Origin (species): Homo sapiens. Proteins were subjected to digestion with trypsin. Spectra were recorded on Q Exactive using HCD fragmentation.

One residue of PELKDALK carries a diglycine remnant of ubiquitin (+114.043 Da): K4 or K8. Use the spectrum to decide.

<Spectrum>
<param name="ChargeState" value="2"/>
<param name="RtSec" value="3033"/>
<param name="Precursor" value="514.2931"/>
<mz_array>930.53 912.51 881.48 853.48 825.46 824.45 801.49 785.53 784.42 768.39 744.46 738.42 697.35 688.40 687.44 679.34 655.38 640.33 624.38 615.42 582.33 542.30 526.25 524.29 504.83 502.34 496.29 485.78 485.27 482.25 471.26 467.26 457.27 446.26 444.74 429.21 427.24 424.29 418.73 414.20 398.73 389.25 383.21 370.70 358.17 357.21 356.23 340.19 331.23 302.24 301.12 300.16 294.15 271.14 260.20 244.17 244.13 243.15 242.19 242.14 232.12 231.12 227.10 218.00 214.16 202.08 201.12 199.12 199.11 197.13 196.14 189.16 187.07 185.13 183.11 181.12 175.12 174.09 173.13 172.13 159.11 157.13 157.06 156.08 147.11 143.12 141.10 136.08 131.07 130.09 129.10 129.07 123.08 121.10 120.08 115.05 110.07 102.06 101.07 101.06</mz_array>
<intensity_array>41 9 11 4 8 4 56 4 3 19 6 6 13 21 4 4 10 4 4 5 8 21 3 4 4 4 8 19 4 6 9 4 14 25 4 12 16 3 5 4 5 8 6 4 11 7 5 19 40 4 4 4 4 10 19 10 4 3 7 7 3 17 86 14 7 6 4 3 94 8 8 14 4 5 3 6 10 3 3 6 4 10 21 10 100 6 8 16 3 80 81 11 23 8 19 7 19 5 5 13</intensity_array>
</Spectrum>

A fit to y1 at 147.11, y3 at 331.23 and y4 at 446.26 is obtained with K4 and not with K8. The site is K4: PELK[GG]DALK.

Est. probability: 0.99
Peak assignments: 102.06 = Imm-E, 129.10 = y1-H2O, 130.09 = y1-NH3, 147.11 = y1, 157.13 = internal AL-CO, 185.13 = internal AL, 187.07 = internal DA, 199.11 = a2, 227.10 = b2, 242.19 = y2-H2O, 260.20 = y2, 300.16 = internal DAL, 331.23 = y3, 340.19 = b3, 356.23 = internal LK[GG], 358.17 = internal K[GG]D, 429.21 = internal K[GG]DA, 446.26 = y4, 467.26 = internal ELK[GG]-H2O, 471.26 = internal LK[GG]D, 485.27 = internal ELK[GG], 542.30 = internal LK[GG]DA, 582.33 = b4, 679.34 = b5-H2O, 688.40 = y5, 697.35 = b5, 768.39 = b6, 801.49 = y6, 853.48 = a7, 881.48 = b7, 912.51 = y7-H2O, 930.53 = y7